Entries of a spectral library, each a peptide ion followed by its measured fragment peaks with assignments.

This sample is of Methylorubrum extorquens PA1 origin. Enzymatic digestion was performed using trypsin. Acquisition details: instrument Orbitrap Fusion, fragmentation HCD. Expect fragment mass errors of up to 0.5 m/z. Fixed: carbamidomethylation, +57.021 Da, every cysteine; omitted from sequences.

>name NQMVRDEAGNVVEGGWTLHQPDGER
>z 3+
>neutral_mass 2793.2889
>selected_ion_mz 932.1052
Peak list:
129.06(12)
175.10(17) "y1"
244.21(16)
361.22(12) "y3"
385.22(13)
419.68(21)
458.84(13)
558.46(30) "b10 2+"
573.50(38) "y5"
594.06(10)
595.01(12)
606.57(19)
607.95(30) "b11 2+"
614.82(48)
615.59(100)
663.31(14)
668.10(12) "y12-H2O 2+"
677.06(45) "y12 2+"
678.53(18)
686.82(14)
699.51(16)
701.32(23) "y6"
715.73(12)
733.41(12)
735.19(15)
741.36(12)
743.52(13)
744.24(12)
760.43(22)
761.24(10)
770.59(11)
788.63(29)
793.49(10)
812.70(16)
823.32(13)
831.72(23)
838.50(31) "y7"
840.67(12) "y15 2+"
842.75(14)
845.94(14)
868.20(11)
871.97(10) "b16 2+"
873.55(18) "b7"
900.12(19)
904.68(12)
910.15(22)
911.02(28)
923.22(16)
926.55(53)
948.35(15)
951.49(13) "y8"
986.84(10)
1003.30(11)
1047.58(17) "b19 2+"
1052.67(21) "y9"
1111.71(34) "b20 2+"
1115.71(24) "b10"
1198.87(19)
1214.67(11) "b11"
1217.71(23) "b22 2+"
1218.70(23)
1296.95(10)
1313.81(16) "b12"
1481.77(19) "y13"
Certainty: confident

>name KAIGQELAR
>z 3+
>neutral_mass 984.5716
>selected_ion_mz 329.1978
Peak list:
114.10(9)
115.19(9)
116.07(6)
120.11(8)
129.07(34)
130.18(11)
141.07(7)
157.10(8) "y1-H2O or b3 2+"
158.08(14) "y1-NH3"
159.12(6)
160.12(9)
175.07(100) "y1"
177.11(19)
182.19(8) "b2-H2O"
185.20(23)
186.15(9)
195.05(7)
197.25(12)
212.21(8)
213.11(8)
225.21(7)
229.19(14)
230.30(9)
241.19(9)
245.16(6)
246.16(61) "y2"
247.28(7)
252.15(7)
253.04(20)
254.15(7)
267.04(12)
270.18(6)
279.32(10)
281.15(8)
285.29(7) "a3"
295.13(18)
296.13(7)
299.26(8)
302.12(7)
305.38(8) "b6-H2O 2+"
310.99(16)
312.06(12)
313.26(11)
314.21(7)
319.22(7)
320.31(8)
337.68(11) "y6 2+"
352.23(7) "b4-H2O"
359.26(33) "y3"
360.19(16)
370.24(13) "b4"
371.26(10)
387.36(14)
395.27(10)
459.35(6)
470.31(19)
471.36(12)
488.34(26) "y4"
498.37(7) "b5"
523.41(6)
581.77(8)
610.52(18)
611.38(7)
674.35(9)
Certainty: confident

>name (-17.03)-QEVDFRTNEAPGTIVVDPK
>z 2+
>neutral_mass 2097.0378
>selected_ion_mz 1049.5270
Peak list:
128.92(12)
130.14(4)
147.15(7) "y1"
159.06(3)
181.02(4)
226.09(18) "y2-H2O"
238.20(5)
244.13(100) "y2"
245.06(6)
297.24(3)
337.10(5)
359.31(6) "y3"
384.70(4)
388.14(5)
401.17(4)
426.25(6)
455.27(4) "b4"
464.08(5)
487.31(5)
497.72(3)
536.00(16)
537.13(5)
555.56(4)
556.44(3)
557.56(8) "y5"
591.89(3)
599.69(4)
602.50(3) "b5"
643.07(4)
665.27(4)
668.93(3)
707.88(3)
721.31(3)
762.42(9) "b14-H2O 2+"
773.18(5)
814.30(5)
820.60(3)
822.52(22) "y15 2+"
823.20(11)
831.67(3) "a7"
839.63(4)
843.34(5)
854.11(3)
866.67(5)
893.66(3)
907.53(5) "y9-H2O"
925.73(8) "y9"
932.99(4)
935.92(6)
939.39(3)
947.44(3)
970.56(4)
1027.92(4)
1041.07(4)
1043.70(4)
1071.69(4)
1102.64(6) "b9"
1109.07(3)
1119.90(4)
1173.61(10) "b10"
1400.87(4)
1541.94(6) "b14"
1854.98(31) "b17"
1856.03(9) "b17 iso1"
Certainty: confident